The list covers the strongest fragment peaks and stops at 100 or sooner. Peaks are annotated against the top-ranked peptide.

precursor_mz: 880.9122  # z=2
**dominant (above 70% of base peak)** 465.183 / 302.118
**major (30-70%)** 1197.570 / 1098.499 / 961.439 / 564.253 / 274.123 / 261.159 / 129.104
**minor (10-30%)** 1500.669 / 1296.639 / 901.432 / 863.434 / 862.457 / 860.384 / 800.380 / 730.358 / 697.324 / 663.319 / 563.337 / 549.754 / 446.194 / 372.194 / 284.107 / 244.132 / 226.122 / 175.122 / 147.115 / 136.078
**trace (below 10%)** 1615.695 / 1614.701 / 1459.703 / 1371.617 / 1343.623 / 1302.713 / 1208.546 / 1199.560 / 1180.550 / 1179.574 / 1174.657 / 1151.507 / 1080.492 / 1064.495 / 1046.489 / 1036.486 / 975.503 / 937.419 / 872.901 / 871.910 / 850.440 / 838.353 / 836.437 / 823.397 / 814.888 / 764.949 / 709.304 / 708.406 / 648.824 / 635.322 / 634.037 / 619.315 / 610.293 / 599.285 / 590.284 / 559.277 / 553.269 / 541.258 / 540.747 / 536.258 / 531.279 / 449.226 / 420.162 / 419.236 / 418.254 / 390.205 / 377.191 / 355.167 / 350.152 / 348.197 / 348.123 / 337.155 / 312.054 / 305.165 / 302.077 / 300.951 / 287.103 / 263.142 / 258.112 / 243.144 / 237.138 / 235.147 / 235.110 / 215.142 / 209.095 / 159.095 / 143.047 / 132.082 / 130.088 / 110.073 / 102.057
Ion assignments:
- y1, 147.12
- y2, 261.16
- y3, 390.21
- y4, 553.27
- y5, 610.29
- y6, 697.32
- y7, 860.38
- y8, 961.44
- y9, 1098.50
- y9^2, 549.75
- y10, 1197.57
- y10^2, 599.29
- y11, 1296.64
- y11^2, 648.82
- y12, 1459.70
- y12^2, 730.36
- y13^2, 823.40
- b2, 302.12
- b3, 465.18
- b4, 564.25
- b5, 663.32
- b6, 800.38
- b7, 901.43
- b8, 1064.50
- b10, 1208.55
- b11, 1371.62
- b12, 1500.67
- b13, 1614.70
- y1-H2O, 129.10
- y1-NH3, 130.09
- y2-NH3, 244.13
- y3-H2O, 372.19
- y9-H2O, 1080.49
- y9-H2O^2, 540.75
- y10-NH3, 1180.55
- y10-H2O^2, 590.28
- y13-NH3^2, 814.89
- b2-H2O, 284.11
- b8-H2O, 1046.49
- a2, 274.12
- a4, 536.26
- a11, 1343.62
- prec-H2O^2, 871.91
- internal-YV-CO, 235.15
- internal-VH, 237.14
- internal-YV, 263.14
- internal-WY, 350.15
- internal-WYV, 449.23
- imm E, 102.06
- imm H, 110.07
- imm Y, 136.08
- imm W, 159.10
- b13 13C, 1615.70
Proposed peptides:
1) DWYVVHTYSGYENK	99%
Mods: none; Formula: C82H109N19O25; Calculated mass: 1759.7842 Da; Cleavages seen: 13 of 13; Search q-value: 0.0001; Source protein: Transcription termination/antitermination protein NusG (nusG, A0A1D2L4X2); Protein's organism: Brochothrix thermosphacta

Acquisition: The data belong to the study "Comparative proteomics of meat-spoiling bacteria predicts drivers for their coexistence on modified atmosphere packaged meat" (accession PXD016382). Enzymatic digestion was performed using trypsin. The mass spectrometer used was Q Exactive HF-X, with HCD as the fragmentation method.